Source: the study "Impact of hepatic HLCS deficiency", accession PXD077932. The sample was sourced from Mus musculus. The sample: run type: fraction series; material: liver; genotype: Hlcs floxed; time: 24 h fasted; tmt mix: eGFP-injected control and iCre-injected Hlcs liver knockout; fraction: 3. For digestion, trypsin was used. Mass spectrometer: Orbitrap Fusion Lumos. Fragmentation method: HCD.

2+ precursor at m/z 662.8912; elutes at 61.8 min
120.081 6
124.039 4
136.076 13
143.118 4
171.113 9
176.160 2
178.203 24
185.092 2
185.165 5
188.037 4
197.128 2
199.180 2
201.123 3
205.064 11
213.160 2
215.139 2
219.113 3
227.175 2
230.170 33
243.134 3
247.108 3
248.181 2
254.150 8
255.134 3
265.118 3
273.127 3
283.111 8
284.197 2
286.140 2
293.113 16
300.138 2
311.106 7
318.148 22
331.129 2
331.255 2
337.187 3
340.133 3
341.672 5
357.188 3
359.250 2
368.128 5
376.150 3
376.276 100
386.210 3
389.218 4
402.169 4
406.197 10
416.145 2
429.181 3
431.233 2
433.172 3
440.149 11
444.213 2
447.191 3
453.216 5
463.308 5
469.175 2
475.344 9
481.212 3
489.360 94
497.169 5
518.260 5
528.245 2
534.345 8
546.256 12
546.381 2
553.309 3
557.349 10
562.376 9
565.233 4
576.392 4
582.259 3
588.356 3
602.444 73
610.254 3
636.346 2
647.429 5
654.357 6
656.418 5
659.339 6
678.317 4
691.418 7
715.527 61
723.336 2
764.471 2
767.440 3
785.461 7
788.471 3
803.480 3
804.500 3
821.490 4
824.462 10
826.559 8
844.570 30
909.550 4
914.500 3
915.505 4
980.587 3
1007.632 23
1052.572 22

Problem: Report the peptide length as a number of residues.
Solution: 9 residues.

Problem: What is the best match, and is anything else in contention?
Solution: LGM[Oxidation]YELLLK[TMT6plex]
Match confidence: 0.99

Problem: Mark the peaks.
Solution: 136.076 is immonium Y; 143.118 is a2+; 171.113 is b2+; 199.180 is int. LL-CO; 205.064 is int. GM[Oxidation]; 215.139 is int. EL-CO; 227.175 is int. LL; 230.170 is whole tag; 243.134 is int. EL; 254.150 is b3-CH4SO+; 265.118 is int. YE-CO; 283.111 is int. M[Oxidation]Y-CO; 293.113 is int. YE; 300.138 is b3-H2O+; 311.106 is int. M[Oxidation]Y; 318.148 is b3+; 359.250 is y1-NH3+; 368.128 is int. GM[Oxidation]Y; 376.276 is y1+; 406.197 is int. YEL; 440.149 is int. M[Oxidation]YE; 453.216 is a4+; 481.212 is b4+; 489.360 is y2+; 497.169 is int. GM[Oxidation]YE; 546.256 is b5-CH4SO+; 582.259 is a5+; 602.444 is y3+; 610.254 is b5+; 659.339 is b6-CH4SO+; 715.527 is y4+; 723.336 is b6+; 826.559 is y5-H2O+; 844.570 is y5+; 1007.632 is y6+

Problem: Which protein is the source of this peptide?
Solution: Inter alpha-trypsin inhibitor, heavy chain 4 (Itih4, A6X935), residues 154 to 162.

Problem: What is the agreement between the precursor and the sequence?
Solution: The calculated value is m/z 662.8910, and the resulting error is +0.3 ppm.

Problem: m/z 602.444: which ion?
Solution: m/z 602.444 is due to y3+, that is, the last 3 residues (LLK), charge 1+.

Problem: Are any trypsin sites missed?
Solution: Zero missed sites.